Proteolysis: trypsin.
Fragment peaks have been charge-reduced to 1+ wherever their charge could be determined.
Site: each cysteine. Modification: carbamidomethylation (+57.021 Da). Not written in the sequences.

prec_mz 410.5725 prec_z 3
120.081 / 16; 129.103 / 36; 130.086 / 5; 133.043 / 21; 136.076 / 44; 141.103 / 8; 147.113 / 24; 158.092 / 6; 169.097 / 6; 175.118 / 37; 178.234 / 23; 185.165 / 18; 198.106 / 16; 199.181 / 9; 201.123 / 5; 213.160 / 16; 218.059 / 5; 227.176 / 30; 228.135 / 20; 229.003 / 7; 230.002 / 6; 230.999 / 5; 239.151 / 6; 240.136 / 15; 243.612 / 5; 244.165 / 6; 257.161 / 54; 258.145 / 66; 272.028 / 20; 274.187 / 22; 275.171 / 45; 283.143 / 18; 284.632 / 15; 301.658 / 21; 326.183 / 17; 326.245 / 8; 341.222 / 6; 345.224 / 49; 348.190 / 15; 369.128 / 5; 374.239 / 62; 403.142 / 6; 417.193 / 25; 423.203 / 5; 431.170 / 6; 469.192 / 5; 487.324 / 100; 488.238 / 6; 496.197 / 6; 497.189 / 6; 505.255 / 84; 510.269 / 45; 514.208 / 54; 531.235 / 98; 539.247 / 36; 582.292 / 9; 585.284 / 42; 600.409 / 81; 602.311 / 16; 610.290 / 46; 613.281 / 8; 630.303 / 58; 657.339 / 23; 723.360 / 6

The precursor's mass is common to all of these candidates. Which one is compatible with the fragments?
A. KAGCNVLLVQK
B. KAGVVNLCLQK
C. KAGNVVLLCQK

(A)
b and y ions with a match: 10 for A, 3 for B and 3 for C.

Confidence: very strong
Fragment annotation:
120.081 → b3-H2O++
129.103 → y1-H2O
130.086 → y1-NH3
133.043 → immonium C(cam)
147.113 → y1
185.165 → int VL-CO
199.181 → int LL-CO
213.160 → int VL
218.059 → int GC
227.176 → int LL
228.135 → int VQ
239.151 → b3-H2O
240.136 → b3-NH3
244.165 → y4++
257.161 → b3
258.145 → y2-NH3
275.171 → y2
326.245 → int VLL
374.239 → y3
403.142 → int AGCN
417.193 → b4
431.170 → int GCNV
487.324 → y4
514.208 → b5-NH3
531.235 → b5
600.409 → y5
602.311 → a6
613.281 → b6-NH3
630.303 → b6